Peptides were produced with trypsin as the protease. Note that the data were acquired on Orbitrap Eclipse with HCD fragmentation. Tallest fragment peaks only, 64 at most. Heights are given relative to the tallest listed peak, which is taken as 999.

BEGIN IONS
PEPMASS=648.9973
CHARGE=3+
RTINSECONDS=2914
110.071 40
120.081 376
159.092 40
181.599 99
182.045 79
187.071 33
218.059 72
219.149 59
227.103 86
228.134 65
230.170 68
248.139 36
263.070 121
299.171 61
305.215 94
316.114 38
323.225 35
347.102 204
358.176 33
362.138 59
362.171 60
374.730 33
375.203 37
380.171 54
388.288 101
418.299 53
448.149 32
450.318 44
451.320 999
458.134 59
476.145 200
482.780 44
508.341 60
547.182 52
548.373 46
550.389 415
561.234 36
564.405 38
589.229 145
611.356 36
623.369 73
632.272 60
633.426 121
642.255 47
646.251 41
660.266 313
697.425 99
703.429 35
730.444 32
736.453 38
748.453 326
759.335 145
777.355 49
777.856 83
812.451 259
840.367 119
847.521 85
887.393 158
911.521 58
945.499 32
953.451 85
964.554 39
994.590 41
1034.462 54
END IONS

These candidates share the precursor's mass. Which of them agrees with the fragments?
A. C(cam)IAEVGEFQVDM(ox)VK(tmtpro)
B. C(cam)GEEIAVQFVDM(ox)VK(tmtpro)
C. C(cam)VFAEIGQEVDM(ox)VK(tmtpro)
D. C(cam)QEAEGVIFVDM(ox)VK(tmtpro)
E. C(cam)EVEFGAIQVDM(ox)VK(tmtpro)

(B)

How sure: 0.99
Assigned peaks: 120.08 imm F, 187.07 GE internal, 218.06 b2+, 228.13 VQ internal, 263.07 DM(ox) internal, 299.17 AVQ internal, 305.22 intact tag, 316.11 GEE internal, 347.10 b3+, 362.14 VDM(ox) internal, 362.17 FVD internal, 375.20 VQF internal, 448.15 a4+, 451.32 y1+, 458.13 b4-H2O+, 476.15 b4+, 550.39 y2+, 561.23 a5+, 589.23 b5+, 632.27 a6+, 633.43 y3-CH4SO+, 642.26 b6-H2O+, 660.27 b6+, 697.43 y3+, 748.45 y4-CH4SO+, 759.34 b7+, 812.45 y4+, 847.52 y5-CH4SO+, 887.39 b8+, 911.52 y5+, 994.59 y6-CH4SO+, 1034.46 b9+